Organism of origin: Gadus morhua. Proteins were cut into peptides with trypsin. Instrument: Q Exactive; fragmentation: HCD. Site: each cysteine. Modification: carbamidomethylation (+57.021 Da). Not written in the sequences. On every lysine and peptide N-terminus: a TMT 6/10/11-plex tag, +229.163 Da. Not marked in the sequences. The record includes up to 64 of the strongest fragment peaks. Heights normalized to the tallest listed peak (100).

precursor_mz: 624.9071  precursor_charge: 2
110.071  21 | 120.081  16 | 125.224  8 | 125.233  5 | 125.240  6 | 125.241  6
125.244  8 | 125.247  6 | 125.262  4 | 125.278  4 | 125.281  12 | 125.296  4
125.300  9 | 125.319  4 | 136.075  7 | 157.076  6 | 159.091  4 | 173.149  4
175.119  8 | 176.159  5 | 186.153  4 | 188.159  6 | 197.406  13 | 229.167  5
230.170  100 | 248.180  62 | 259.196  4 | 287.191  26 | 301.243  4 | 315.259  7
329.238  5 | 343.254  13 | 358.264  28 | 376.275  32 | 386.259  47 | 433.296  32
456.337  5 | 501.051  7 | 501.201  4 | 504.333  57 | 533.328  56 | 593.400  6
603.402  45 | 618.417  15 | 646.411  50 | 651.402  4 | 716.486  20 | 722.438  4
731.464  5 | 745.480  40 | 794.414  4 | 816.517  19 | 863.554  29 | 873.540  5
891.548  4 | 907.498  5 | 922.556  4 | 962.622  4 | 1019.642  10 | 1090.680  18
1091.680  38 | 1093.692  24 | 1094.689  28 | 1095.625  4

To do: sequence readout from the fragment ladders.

Precursor neutral mass is 1247.800 Da (m/z 624.9071, charge state 2+).

Start at 19.018 (water plus a proton) and follow the y series from the C-terminus:
y1 376.275: +357.257 = K(+229.16)
y2 433.296: +57.021 = G
y3 504.333: +71.037 = A
y4 603.402: +99.069 = V
y5 716.486: +113.084 = L/I
y6 863.554: +147.068 = F
y7 962.622: +99.068 = V
From the last y ion to the intact peptide (MH+): 286.18 = G with the terminal +229.16

The b series goes from the N-terminus, and its starting value is a proton (1.007):
b1 287.191: +286.184 = G with the terminal +229.16
b2 386.259: +99.068 = V
b3 533.328: +147.069 = F
b4 646.411: +113.083 = L/I
b5 745.480: +99.069 = V
b6 816.517: +71.037 = A
b7 873.540: +57.023 = G
The gap from the last b ion to the whole peptide (MH+, less water) is 357.26, which corresponds to K(+229.16)

Peptide: GVFIVAGK | calculated mass: 1247.801 Da. The mass differences alone cannot distinguish L from I.

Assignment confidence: very high
Fragment assignments: y1 +K 376.28 | y2 +G 433.30 | y3 +A 504.33 | y4 +V 603.40 | y5 +I 716.49 | y6 +F 863.55 | y7 +V 962.62 | b1 +G 287.19 | b2 +V 386.26 | b3 +F 533.33 | b4 +I 646.41 | b5 +V 745.48 | b6 +A 816.52 | b7 +G 873.54 | a1 259.20 | a2 358.26 | a4 618.42 | F immonium 120.08 | whole tag 230.17